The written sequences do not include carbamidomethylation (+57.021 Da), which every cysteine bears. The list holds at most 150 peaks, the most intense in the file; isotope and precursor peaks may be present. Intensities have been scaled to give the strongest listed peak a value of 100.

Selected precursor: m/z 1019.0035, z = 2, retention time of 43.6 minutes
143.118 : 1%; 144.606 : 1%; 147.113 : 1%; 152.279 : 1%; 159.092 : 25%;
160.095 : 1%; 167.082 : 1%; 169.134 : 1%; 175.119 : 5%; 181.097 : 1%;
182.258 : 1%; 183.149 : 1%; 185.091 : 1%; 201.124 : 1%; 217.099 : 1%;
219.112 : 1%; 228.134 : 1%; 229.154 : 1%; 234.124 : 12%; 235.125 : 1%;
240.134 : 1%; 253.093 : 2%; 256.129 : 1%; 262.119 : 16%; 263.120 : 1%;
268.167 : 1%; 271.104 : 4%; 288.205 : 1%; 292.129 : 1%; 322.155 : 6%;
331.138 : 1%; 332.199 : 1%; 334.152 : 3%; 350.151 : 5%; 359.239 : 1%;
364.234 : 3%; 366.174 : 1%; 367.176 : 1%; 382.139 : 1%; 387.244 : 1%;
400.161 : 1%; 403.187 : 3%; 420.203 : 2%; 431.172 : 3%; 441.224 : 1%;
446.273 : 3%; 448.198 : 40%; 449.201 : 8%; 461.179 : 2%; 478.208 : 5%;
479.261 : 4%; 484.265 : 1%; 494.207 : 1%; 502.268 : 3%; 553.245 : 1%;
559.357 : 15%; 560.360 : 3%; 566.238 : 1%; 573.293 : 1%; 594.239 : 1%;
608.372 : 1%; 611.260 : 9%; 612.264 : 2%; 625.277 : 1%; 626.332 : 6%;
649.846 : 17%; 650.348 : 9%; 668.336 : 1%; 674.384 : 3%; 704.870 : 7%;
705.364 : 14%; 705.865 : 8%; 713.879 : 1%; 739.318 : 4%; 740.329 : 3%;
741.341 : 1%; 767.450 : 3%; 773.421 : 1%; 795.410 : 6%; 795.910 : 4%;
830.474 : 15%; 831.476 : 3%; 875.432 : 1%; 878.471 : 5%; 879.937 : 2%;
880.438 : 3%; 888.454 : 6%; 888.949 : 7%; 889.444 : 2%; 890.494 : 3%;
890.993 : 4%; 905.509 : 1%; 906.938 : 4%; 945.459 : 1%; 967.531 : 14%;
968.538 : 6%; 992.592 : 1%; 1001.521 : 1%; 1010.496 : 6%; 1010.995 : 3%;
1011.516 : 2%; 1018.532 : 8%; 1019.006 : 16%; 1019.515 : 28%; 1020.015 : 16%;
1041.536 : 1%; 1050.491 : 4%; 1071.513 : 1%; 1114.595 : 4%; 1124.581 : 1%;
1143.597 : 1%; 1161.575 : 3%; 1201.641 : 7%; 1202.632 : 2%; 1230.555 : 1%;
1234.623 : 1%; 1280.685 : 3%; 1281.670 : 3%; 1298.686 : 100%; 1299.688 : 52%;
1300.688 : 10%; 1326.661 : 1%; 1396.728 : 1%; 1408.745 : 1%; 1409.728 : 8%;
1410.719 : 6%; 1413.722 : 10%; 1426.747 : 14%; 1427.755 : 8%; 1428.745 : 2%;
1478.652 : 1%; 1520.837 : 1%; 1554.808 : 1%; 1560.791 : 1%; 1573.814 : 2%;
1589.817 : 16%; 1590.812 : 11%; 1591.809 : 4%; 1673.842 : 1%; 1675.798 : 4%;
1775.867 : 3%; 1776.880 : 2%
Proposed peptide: NFWYQPSFHGVDLSALR - 0.99
Mods: none | Formula: C96H133N25O25 | Calculated monoisotopic mass: 2035.9904 Da | Error: +1.0 ppm | Species: Homo sapiens | Neutral mass: 2035.992 Da | Order taken from the database: N1-F2, G10-V11
Fragment annotation: 159.092 (imm W) | 160.095 (imm W isotope) | 167.082 (int. PS-H2O) | 175.119 (y1) | 185.091 (int. PS) | 201.124 (int. LS) | 234.124 (a2) | 235.125 (a2 isotope) | 262.119 (b2) | 263.120 (b2 isotope) | 288.205 (y2) | 292.129 (int. YQ) | 322.155 (int. WY-CO) | 334.152 (int. FW) | 350.151 (int. WY) | 359.239 (y3) | 420.203 (a3) | 431.172 (b3-NH3) | 441.224 (int. FHGV) | 446.273 (y4) | 448.198 (b3) | 449.201 (b3 isotope) | 478.208 (int. WYQ) | 484.265 (y9 2+) | 559.357 (y5) | 560.360 (y5 isotope) | 594.239 (b4-NH3) | 611.260 (b4) | 612.264 (b4 isotope) | 625.277 (int. FWYQ) | 649.846 (y12 2+) | 650.348 (y12 2+ isotope) | 674.384 (y6) | 704.870 (y13-H2O 2+) | 705.364 (y13-NH3 2+) | 705.865 (y13-NH3 2+ isotope) | 713.879 (y13 2+) | 739.318 (b5) | 795.410 (y14 2+) | 795.910 (y14 2+ isotope) | 830.474 (y8) | 831.476 (y8 isotope) | 879.937 (y15-NH3 2+) | 880.438 (y15-NH3 2+ isotope) | 888.454 (y15 2+) | 888.949 (y15 2+ isotope) | 889.444 (y15 2+ 2nd isotope) | 967.531 (y9) | 968.538 (y9 isotope) | 1010.496 (precursor-NH3 2+) | 1010.995 (precursor-NH3 2+ isotope) | 1019.006 (precursor 2+) | 1019.515 (precursor 2+ isotope) | 1020.015 (precursor 2+ 2nd isotope) | 1114.595 (y10) | 1201.641 (y11) | 1280.685 (y12-H2O) | 1281.670 (y12-NH3) | 1298.686 (y12) | 1299.688 (y12 isotope) | 1300.688 (y12 2nd isotope) | 1408.745 (y13-H2O) | 1409.728 (y13-NH3) | 1426.747 (y13) | 1427.755 (y13 isotope) | 1478.652 (b12) | 1589.817 (y14) | 1590.812 (y14 isotope) | 1591.809 (y14 2nd isotope)

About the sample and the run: The sample originates from Homo sapiens. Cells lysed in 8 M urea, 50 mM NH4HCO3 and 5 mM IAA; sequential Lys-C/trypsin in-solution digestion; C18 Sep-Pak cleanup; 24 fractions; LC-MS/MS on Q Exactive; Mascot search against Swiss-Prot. Fragmentation mode: HCD.